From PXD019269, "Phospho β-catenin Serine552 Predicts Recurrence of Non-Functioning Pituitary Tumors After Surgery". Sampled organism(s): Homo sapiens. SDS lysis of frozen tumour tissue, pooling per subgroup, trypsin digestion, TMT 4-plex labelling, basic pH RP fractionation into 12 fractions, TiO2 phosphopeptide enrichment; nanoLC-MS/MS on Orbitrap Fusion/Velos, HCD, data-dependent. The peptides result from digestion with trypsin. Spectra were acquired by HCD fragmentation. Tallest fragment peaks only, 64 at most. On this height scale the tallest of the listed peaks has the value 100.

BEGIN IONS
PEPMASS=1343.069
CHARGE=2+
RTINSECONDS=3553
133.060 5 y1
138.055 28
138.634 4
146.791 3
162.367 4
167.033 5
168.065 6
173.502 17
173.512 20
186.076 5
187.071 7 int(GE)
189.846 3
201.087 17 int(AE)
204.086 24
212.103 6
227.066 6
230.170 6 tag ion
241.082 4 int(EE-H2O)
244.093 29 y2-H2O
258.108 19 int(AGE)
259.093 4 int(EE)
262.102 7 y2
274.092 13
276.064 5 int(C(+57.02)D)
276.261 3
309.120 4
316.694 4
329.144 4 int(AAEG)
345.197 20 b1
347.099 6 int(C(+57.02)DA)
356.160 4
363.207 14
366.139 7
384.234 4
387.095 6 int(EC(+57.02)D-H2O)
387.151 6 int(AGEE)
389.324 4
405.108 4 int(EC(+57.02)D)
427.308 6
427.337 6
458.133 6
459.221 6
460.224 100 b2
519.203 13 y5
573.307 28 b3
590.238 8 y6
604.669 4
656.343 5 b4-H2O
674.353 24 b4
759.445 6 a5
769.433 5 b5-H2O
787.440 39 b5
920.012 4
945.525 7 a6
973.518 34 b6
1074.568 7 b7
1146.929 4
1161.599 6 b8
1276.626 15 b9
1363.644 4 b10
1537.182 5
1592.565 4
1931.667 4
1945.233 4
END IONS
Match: (+229.16)-DN(+0.98)LTLWTSDSAGEEC(+57.02)DAAEGAEN
Est. probability: 0.99
PTMs: a TMT 6/10/11-plex tag on the N-terminus, deamidation on N2 and carbamidomethylation on C15 | Share of listed intensity explained: 65% | Bond coverage: 14 of 22 | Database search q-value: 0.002 | Protein match: 14-3-3 protein theta (YWHAQ, P27348) | Protein positions: 223-245 | Species: Homo sapiens | Measured neutral mass: 2684.123 Da | Order not shown by the fragments: A11-A17, E19-A21